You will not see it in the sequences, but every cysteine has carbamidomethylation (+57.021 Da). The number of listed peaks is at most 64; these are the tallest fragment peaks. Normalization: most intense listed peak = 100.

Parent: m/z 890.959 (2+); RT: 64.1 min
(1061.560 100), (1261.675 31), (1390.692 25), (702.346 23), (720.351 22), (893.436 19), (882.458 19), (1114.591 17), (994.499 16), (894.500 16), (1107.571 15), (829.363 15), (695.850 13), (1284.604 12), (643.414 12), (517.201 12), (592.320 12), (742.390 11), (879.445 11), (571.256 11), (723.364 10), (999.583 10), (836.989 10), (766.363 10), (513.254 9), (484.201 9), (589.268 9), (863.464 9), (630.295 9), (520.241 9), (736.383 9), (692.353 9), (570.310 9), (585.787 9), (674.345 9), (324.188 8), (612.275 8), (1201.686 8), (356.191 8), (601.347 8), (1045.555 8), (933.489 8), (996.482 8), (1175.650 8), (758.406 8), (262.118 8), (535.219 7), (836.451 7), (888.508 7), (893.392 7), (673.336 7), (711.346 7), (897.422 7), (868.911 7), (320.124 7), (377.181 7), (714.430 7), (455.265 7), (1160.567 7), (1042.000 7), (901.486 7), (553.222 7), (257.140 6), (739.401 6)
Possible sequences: {"FN[+0.9840]SGLSLPQLSENFVK": "likely, 65%"}
Neutral mass: 1779.903 Da
Peak identities: y9 (1061.560); y11 (1261.675); b7-H2O (702.346); b7 (720.351); precursor-NH3++ (882.458); y6 (723.364); b6-H2O (589.268); b5 (520.241); y7 (836.451)

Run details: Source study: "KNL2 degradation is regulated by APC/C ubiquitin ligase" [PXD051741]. Sample species: Arabidopsis thaliana. The sample: extract: IgG bead affinity purification, in-gel tryptic digest. Digested with trypsin. The instrument used was maXis.